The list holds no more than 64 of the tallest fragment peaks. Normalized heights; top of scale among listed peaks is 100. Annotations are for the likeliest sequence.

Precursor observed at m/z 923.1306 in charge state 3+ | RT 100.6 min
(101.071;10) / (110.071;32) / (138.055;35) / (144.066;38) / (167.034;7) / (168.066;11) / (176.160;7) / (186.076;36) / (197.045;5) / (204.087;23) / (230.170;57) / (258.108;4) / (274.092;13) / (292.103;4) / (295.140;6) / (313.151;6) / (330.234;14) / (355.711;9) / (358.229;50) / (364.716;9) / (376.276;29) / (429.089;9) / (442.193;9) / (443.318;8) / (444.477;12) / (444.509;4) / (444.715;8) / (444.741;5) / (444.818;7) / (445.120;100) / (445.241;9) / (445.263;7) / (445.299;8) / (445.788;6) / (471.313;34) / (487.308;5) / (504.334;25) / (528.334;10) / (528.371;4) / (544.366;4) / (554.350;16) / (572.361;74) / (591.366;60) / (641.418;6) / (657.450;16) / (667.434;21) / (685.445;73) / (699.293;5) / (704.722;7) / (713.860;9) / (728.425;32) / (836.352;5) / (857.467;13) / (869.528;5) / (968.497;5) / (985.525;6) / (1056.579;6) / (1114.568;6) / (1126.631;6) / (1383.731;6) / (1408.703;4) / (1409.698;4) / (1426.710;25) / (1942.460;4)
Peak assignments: no assignments
Possible identities: no reliable match
Precursor neutral mass: 2766.370 Da

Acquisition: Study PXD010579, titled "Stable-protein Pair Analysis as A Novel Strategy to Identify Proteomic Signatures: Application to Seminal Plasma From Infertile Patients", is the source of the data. The sample under study is from Homo sapiens. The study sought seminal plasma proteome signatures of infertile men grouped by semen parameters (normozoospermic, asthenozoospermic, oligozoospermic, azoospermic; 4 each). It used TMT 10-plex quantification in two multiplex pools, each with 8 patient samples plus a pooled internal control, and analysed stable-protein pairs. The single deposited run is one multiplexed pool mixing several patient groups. Sample conditions: material: seminal plasma. Proteins were digested with trypsin. The fragmentation method was HCD, and the measurements were made on LTQ Orbitrap Velos.